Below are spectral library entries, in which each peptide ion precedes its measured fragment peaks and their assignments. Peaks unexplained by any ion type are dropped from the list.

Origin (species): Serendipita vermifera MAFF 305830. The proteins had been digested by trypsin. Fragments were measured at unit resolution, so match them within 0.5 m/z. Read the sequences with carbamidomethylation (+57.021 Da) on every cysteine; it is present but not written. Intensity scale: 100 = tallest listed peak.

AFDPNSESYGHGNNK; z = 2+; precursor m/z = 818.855
432.4 6 y4
545.3 3 b5
569.4 4 y5
626.5 8 y6
643.7 49 y12-H2O++
652.6 100 y12++
710.1 26 y13++
761.4 6 b7
789.6 4 y7
810.0 16 precursor-H2O++
876.5 10 y8
877.6 3 y8 iso1
987.5 3 y9-H2O
1011.5 5 b9
1206.5 6 y11
How sure: confident